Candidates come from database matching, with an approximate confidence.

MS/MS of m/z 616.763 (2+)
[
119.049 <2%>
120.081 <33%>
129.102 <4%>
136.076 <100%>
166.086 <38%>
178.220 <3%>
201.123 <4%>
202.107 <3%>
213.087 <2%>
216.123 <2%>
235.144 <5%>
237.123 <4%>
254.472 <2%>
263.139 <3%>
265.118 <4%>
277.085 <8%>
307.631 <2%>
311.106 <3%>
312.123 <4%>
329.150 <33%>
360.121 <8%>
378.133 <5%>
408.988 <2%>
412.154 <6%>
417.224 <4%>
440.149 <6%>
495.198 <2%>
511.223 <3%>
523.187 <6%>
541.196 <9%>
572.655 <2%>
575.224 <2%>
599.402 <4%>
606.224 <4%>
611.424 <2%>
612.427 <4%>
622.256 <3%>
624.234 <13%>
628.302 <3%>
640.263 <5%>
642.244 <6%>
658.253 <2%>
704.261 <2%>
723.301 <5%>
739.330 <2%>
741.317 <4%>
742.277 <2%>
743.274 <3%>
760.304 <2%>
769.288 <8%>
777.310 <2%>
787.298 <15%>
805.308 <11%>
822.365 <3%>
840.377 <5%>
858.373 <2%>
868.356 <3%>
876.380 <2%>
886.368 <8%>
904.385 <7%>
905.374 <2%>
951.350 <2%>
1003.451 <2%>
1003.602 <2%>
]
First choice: TYM(ox)ETYVYF
Probability correct: 0.99
Alternatives: none found
Molecular formula: C59H77N9O18S; Theoretical neutral mass: 1231.5107 Da; Matched intensity: 73%; Species: Homo sapiens; Measured neutral mass: 1231.511 Da; Residues the ladder does not order: T1-Y2
Fragment matches:
120.081 imm. F
136.076 imm. Y
166.086 y1
235.144 internal-YV-CO
237.123 a2
263.139 internal-YV
265.118 b2
277.085 internal-M(ox)E
311.106 internal-YM(ox)
329.150 y2
360.121 internal-M(ox)ET-H2O
378.133 internal-M(ox)ET
412.154 b3
440.149 internal-YM(ox)E
523.187 b4-H2O
541.196 b4
624.234 b5-H2O
642.244 b5
777.310 a6
787.298 b6-H2O
805.308 b6
840.377 b7-CH4SO
886.368 b7-H2O

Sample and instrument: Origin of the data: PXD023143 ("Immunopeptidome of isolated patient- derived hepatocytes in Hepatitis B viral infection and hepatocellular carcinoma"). Sample: Homo sapiens. Sample conditions: extract: HLA-I bound peptides (immunoprecipitation). The peptides went into the measurement without being digested by a protease. How were the spectra acquired? On Orbitrap Fusion Lumos, using HCD.